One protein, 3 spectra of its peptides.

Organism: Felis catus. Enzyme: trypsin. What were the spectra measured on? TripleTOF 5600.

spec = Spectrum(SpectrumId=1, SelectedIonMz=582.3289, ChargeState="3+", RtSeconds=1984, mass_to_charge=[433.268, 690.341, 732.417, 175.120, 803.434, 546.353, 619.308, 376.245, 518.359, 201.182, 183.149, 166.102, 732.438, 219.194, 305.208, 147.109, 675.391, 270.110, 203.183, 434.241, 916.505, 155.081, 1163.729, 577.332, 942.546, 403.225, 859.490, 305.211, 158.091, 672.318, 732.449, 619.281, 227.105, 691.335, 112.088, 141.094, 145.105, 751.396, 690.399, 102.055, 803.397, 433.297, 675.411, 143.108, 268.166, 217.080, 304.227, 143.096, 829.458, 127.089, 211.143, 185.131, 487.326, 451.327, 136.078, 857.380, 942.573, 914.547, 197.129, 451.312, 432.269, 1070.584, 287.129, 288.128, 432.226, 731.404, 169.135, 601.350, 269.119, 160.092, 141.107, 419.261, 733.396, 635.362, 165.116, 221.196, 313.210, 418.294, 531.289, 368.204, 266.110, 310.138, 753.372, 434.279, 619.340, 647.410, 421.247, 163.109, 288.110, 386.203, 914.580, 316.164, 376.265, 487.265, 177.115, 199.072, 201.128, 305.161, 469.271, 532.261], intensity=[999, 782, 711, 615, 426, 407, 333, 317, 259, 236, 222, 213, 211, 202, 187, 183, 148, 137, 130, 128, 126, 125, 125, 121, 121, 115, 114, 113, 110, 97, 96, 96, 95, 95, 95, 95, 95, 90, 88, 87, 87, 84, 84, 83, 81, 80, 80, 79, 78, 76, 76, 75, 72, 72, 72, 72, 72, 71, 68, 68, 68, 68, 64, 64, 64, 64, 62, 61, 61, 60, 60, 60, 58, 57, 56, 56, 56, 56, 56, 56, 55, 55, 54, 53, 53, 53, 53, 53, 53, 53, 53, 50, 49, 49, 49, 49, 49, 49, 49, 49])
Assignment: [iTRAQ8plex]-AGIEGPLLASEVER
Confidence in the match: high, 99%
Peak annotations: b2 at 433.268 | y6 at 690.341 | b5 at 732.417 | y1 at 175.120 | y7 at 803.434 | b3 at 546.353 | y5 at 619.308 | b1 at 376.245 | a3 at 518.359 | internal PL-CO at 183.149 | b4 at 675.391 | y8 at 916.505 | internal GP at 155.081 | b7 at 942.546 | y3 at 403.225 | cleaved tag at 305.211 | y1-NH3 at 158.091 | y6-H2O at 672.318 | immonium E at 102.055 | internal GPL at 268.166 | internal SE at 217.080 | b6 at 829.458 | internal PL at 211.143 | y10 at 1070.584 | y2-NH3 at 287.129 | y3-NH3 at 386.203 | internal SE-H2O at 199.072

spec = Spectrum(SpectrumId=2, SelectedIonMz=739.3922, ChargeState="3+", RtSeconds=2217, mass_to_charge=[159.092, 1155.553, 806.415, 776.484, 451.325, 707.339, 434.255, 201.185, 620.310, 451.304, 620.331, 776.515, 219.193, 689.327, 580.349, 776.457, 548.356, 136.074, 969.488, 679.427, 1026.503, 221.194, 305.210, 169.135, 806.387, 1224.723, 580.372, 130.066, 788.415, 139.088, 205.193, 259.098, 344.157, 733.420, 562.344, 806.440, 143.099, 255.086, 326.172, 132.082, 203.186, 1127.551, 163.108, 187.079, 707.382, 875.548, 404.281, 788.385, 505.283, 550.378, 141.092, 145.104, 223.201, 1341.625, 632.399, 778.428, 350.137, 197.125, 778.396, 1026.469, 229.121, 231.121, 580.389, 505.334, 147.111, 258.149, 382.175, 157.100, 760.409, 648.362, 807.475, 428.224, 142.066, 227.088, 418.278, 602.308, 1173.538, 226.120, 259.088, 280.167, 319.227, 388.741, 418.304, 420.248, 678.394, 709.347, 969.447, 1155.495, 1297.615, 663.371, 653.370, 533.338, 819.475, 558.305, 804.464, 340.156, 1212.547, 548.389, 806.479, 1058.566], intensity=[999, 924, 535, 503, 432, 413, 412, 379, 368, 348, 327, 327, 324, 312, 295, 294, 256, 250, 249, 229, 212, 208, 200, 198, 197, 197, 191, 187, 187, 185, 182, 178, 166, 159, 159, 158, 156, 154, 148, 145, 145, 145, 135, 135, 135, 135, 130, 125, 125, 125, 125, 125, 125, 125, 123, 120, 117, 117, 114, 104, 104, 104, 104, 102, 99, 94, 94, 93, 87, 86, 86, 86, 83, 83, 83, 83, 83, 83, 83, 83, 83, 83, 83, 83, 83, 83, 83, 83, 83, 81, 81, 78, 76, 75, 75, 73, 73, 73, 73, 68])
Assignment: [iTRAQ8plex]-EADSVYGEWVPVEK[iTRAQ8plex]
Confidence in the match: high, 99%
Peak annotations: immonium W at 159.092 | b8 at 1155.553 | b5 at 806.415 | y4 at 776.484 | y1 at 451.325 | b4 at 707.339 | b1 at 434.255 | b3 at 620.310 | b4-H2O at 689.327 | immonium Y at 136.074 | b6 at 969.488 | y3 at 679.427 | b7 at 1026.503 | cleaved tag at 305.210 | y2 at 580.372 | b5-H2O at 788.415 | y2-H2O at 562.344 | internal PVE at 326.172 | a8 at 1127.551 | y5 at 875.548 | b2 at 505.283 | b9 at 1341.625 | a5 at 778.428 | internal YGE at 350.137 | b3-H2O at 602.308 | y4++ at 388.741

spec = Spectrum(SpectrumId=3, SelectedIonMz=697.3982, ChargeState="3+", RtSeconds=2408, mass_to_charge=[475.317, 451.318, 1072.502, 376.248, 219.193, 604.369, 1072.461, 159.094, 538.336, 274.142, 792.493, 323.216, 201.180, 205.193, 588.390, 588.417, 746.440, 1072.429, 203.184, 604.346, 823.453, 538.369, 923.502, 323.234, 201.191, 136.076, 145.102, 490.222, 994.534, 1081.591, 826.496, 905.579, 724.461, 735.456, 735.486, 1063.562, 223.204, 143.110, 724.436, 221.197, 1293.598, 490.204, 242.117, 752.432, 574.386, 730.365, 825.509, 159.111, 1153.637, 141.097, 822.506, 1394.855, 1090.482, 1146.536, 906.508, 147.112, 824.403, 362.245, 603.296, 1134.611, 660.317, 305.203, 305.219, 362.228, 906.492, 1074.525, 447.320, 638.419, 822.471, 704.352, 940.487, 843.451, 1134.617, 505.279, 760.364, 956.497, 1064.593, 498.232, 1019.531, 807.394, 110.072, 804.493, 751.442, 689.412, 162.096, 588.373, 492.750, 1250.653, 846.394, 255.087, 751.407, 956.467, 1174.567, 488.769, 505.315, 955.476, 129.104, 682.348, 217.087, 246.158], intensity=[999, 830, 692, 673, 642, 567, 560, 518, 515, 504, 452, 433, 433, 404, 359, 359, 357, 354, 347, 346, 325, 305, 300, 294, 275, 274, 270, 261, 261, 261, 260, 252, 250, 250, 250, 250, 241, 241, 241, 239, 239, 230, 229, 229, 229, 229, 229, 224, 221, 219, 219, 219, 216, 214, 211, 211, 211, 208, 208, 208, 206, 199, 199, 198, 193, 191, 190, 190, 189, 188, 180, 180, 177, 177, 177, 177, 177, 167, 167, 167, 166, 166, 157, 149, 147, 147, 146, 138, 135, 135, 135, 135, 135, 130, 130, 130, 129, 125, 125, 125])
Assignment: [iTRAQ8plex]-GIEFATASALTSVSK[iTRAQ8plex]
Confidence in the match: high, 99%
Peak annotations: b2 at 475.317 | y1 at 451.318 | b3 at 604.369 | b6 at 923.502 | b7 at 994.534 | b8 at 1081.591 | y4 at 724.461 | b8-H2O at 1063.562 | y5 at 825.509 | b9-H2O at 1134.611 | b1 at 362.228 | a2 at 447.320 | b5 at 822.471 | b4 at 751.442 | y7++ at 505.315

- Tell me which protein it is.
  SON DNA and RNA binding protein (SON, A0ABI7YXJ5).